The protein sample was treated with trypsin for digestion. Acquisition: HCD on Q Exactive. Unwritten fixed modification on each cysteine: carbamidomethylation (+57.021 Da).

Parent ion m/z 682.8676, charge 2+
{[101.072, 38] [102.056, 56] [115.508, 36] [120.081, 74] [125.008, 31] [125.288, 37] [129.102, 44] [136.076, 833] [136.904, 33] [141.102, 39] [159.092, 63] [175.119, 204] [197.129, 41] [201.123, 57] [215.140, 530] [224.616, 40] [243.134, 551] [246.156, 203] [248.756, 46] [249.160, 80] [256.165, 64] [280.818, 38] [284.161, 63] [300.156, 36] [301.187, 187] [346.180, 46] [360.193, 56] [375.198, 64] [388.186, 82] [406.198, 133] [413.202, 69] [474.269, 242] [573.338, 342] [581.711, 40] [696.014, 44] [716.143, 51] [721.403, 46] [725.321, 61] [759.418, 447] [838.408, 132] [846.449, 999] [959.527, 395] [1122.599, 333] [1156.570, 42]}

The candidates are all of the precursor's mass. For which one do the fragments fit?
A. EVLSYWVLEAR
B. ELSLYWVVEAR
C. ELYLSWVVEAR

It is C, ELYLSWVVEAR. Matching b and y ions: 3 for A, 8 for B and 11 for C.

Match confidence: very strong, 99%
Fragment ions: y7 846.449; imm Y 136.076; b2 243.134; a2 215.140; y6 759.418; y8 959.527; y5 573.338; y9 1122.599; y4 474.269; y1 175.119; y2 246.156; b3 406.198; b3-H2O 388.186; y3 375.198; imm W 159.092; LS internal 201.123; a1 102.056; VEA internal 300.156